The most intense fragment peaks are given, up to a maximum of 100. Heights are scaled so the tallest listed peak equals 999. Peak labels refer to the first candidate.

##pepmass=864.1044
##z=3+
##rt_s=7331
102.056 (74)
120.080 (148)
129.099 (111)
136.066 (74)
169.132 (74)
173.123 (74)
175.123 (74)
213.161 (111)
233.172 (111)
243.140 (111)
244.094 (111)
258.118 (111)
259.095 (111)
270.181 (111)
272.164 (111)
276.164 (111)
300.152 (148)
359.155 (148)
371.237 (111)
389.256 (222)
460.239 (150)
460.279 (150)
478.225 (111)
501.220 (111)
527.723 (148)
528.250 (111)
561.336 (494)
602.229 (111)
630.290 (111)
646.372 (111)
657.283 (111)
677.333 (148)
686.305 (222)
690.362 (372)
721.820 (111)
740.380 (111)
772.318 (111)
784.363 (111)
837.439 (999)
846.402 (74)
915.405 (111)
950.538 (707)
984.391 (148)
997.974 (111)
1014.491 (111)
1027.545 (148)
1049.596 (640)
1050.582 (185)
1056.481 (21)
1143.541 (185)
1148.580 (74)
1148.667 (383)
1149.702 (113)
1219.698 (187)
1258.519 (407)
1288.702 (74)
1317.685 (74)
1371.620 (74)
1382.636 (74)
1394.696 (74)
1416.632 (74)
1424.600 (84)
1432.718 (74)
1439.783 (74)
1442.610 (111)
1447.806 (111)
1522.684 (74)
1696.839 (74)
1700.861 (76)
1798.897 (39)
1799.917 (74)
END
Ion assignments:
y3+ +TLR: 389.256
y4+ +A: 460.279
y5+ +T: 561.336
y7+ +FE: 837.439
y8+ +L: 950.538
y9+ +V: 1049.596
y10+ +V: 1148.667
y11+ +A: 1219.698
y13+ +DL: 1447.806
b5+: 528.250
b6+ +E: 657.283
b7+ +D: 772.318
b12+: 1258.519
b13+ +L: 1371.620
y3-H2O+: 371.237
y5-H2O++: 272.164
b9-NH3+: 984.391
VL internal: 213.161
QD internal: 244.094
AVV internal: 270.181
TAAD internal: 359.155
imm E: 102.056
imm F: 120.080
Possible peptides:
* VQDNAEDQTAADLAVVLFETATLR (prob. 99%)
Molecular formula: C111H180N30O41
Error: -0.3 ppm
Explained intensity: 53%
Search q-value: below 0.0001
Measured neutral mass: 2589.291 Da
Residues the ladder does not order: V1-A5, Q8-A11, F18-E19, T22-R24

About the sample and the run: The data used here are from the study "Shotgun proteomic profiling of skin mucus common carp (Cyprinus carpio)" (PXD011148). The analysed material came from Cyprinus carpio. Sample conditions: material: skin mucus; treatment: Ichthyophthirius multifiliis exposure by cohabitation; time: 9 days post-exposure; group: exposed 9 days. The proteins had been digested by trypsin. These spectra were measured on TripleTOF 5600.